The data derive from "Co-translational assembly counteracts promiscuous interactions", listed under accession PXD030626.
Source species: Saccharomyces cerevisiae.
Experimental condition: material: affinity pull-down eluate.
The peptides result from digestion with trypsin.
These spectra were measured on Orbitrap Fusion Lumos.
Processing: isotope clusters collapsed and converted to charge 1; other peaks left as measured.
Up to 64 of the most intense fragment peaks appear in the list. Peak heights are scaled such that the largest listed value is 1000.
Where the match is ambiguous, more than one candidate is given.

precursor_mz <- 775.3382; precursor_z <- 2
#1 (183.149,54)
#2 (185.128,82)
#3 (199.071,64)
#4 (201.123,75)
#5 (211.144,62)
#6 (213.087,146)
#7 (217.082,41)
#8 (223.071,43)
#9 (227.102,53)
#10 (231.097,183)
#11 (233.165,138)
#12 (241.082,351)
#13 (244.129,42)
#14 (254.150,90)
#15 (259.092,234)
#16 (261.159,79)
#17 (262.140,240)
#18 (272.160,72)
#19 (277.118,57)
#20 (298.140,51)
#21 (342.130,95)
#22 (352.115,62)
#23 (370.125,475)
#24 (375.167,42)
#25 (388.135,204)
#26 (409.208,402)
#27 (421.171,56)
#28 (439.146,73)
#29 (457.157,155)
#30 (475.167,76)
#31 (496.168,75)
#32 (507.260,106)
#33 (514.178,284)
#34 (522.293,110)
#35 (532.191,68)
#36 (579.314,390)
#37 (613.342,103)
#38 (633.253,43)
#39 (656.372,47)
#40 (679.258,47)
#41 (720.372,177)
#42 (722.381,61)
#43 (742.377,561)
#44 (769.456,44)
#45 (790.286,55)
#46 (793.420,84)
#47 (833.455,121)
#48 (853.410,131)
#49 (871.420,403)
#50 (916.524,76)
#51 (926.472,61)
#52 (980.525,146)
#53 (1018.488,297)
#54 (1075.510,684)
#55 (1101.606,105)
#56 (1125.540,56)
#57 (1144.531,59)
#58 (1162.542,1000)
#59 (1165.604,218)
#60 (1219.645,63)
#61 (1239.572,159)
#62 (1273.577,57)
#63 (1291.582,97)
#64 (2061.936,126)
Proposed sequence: [Formyl]-ETESGFEYGLFDK 90%
Mods: formylation on the N-terminus | Monoisotopic mass: 1548.6620 Da | Explained intensity: 71% | Cleavages seen: 10 of 12 | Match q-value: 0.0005 | Protein: Acetyl-CoA carboxylase (ACC1, Q00955) | Protein's organism: Saccharomyces cerevisiae | Observed mass: 1548.662 Da | Order not shown by the fragments: E1-T2, D12-K13
Fragment ions: 199.071 int. ES-18, 217.082 int. ES, 231.097 a2, 233.165 int. LF-28, 241.082 b2-18, 244.129 y2-18, 259.092 b2, 261.159 int. LF, 262.140 y2, 277.118 int. FE, 370.125 b3-18, 388.135 b3, 409.208 y3, 421.171 int. ESGF, 457.157 b4-18, 475.167 b4, 514.178 b5-18, 522.293 y4, 532.191 b5, 579.314 y5, 679.258 b6, 742.377 y6, 790.286 b7-18, 853.410 y7-18, 871.420 y7, 1018.488 y8, 1075.510 y9, 1144.531 y10-18, 1162.542 y10, 1273.577 y11-18, 1291.582 y11